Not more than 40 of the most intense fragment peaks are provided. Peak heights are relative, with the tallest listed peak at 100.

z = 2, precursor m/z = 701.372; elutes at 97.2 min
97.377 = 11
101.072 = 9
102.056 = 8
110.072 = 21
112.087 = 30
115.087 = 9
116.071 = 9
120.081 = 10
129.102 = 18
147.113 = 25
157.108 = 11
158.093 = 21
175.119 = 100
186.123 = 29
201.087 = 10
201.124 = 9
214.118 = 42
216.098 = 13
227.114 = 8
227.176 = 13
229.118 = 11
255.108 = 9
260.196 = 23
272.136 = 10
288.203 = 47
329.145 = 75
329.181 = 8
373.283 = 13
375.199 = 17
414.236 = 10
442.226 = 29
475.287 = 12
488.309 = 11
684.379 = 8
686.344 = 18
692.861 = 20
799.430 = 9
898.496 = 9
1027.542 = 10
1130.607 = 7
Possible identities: {"RDTLAEIVEAER": 0.99}
Molecular formula: C58H100N18O22
Neutral mass: 1400.729 Da
Order not fixed by the main ion series: R1-D2, T3-E6, A10-E11
What each peak is:
97.377 = 11 (?)
101.072 = 9 (?)
102.056 = 8 (immonium E)
110.072 = 21 (?)
112.087 = 30 (immonium R-NH3)
115.087 = 9 (?)
116.071 = 9 (?)
120.081 = 10 (?)
129.102 = 18 (?)
147.113 = 25 (?)
157.108 = 11 (y1-H2O)
158.093 = 21 (y1-NH3)
175.119 = 100 (y1)
186.123 = 29 (?)
201.087 = 10 (?)
201.124 = 9 (?)
214.118 = 42 (?)
216.098 = 13 (?)
227.114 = 8 (?)
227.176 = 13 (?)
229.118 = 11 (?)
255.108 = 9 (b2-NH3)
260.196 = 23 (?)
272.136 = 10 (b2)
288.203 = 47 (?)
329.145 = 75 (?)
329.181 = 8 (?)
373.283 = 13 (?)
375.199 = 17 (y3)
414.236 = 10 (?)
442.226 = 29 (?)
475.287 = 12 (?)
488.309 = 11 (?)
684.379 = 8 (?)
686.344 = 18 (b6)
692.861 = 20 (precursor-NH3 2+)
799.430 = 9 (b7)
898.496 = 9 (b8)
1027.542 = 10 (b9)
1130.607 = 7 (y10)

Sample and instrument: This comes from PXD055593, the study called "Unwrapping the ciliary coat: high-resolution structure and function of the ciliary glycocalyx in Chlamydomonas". The sample analysed here came from Chlamydomonas reinhardtii. The protein sample was treated with trypsin for digestion. Acquisition details: instrument Q Exactive HF, fragmentation HCD.